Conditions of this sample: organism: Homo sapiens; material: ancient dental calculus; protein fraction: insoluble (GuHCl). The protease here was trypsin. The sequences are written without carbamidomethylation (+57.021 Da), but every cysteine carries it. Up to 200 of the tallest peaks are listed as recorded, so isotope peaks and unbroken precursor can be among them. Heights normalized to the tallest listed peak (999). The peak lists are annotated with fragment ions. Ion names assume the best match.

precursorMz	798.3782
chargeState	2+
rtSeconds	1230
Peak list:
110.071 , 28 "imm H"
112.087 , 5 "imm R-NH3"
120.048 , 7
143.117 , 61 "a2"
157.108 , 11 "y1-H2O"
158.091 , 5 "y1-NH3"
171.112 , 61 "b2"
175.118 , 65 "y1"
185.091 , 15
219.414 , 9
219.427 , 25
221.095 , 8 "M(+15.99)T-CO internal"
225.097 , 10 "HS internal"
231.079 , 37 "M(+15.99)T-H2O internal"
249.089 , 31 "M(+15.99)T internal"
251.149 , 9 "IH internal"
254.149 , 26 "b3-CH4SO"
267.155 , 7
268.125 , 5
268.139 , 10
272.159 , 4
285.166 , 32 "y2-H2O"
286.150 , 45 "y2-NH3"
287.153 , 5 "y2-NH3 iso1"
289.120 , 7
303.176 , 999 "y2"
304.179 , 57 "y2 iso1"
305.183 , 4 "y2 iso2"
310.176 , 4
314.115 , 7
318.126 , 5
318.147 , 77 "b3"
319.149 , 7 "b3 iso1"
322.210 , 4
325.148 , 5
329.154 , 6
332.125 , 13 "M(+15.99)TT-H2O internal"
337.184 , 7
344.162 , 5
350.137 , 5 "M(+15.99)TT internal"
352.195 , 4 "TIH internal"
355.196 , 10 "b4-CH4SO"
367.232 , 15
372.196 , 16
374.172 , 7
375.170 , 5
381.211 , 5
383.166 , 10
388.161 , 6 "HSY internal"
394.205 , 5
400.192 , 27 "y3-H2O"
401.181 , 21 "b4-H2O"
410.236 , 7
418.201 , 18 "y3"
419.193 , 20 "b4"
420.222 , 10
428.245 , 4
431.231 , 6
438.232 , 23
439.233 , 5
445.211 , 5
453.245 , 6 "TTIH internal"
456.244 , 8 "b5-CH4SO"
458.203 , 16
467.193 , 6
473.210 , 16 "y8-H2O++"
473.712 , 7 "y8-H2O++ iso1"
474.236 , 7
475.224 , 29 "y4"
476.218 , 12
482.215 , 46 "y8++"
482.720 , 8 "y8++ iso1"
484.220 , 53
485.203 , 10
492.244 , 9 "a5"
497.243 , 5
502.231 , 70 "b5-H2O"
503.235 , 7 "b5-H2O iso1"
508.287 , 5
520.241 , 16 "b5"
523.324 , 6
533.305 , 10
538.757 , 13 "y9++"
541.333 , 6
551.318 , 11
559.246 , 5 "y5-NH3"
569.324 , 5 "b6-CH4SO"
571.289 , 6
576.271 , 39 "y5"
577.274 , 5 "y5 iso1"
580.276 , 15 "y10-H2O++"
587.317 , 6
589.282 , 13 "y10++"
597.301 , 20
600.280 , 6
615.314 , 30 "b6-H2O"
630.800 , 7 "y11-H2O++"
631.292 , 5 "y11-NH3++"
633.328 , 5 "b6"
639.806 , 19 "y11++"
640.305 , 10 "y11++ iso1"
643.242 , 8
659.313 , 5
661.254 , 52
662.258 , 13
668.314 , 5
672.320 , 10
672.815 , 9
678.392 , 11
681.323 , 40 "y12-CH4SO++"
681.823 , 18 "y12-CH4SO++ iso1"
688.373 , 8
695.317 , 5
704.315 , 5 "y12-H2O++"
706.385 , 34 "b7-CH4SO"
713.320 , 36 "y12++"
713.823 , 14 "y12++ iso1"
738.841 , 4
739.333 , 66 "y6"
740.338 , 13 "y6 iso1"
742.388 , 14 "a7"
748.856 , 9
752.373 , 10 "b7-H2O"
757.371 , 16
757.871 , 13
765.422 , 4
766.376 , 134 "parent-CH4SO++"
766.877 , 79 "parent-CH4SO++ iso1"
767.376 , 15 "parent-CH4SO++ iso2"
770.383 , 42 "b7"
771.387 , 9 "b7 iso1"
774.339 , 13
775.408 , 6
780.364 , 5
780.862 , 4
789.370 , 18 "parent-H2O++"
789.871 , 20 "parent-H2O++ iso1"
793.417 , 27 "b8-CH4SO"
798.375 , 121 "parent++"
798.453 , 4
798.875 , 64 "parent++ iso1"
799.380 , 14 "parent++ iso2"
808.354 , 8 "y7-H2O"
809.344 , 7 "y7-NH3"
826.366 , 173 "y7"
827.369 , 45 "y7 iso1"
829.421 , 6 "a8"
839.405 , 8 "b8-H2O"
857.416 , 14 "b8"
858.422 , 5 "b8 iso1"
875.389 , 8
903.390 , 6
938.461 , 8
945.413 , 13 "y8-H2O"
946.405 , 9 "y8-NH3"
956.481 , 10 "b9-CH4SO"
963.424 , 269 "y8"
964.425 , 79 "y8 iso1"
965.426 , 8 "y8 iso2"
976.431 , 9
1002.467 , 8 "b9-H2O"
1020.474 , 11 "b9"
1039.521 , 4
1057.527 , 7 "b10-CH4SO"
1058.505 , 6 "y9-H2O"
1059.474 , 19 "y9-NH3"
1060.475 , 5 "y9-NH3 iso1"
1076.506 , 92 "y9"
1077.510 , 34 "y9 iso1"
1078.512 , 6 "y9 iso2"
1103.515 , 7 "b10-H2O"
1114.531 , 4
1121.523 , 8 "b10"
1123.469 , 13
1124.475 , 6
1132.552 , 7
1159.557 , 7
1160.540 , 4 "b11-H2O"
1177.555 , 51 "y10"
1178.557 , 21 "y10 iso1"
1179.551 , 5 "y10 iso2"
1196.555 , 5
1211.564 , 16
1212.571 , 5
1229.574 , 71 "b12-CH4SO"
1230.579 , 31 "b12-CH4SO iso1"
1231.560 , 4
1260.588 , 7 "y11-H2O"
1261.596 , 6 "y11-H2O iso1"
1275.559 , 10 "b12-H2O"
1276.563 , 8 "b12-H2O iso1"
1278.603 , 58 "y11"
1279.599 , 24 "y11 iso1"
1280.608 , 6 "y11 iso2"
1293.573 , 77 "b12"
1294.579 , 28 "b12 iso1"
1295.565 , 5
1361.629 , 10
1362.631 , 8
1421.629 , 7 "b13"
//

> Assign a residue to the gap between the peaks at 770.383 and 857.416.
They sit 87.033 apart, and that matches serine (S) (residue mass 87.032).

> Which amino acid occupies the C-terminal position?
The residue is arginine (R).

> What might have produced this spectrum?
GIM(+15.99)TTIHSYTGDQR (99%)

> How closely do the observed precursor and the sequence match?
The m/z should be 798.3778 in theory, so the error is +0.6 ppm.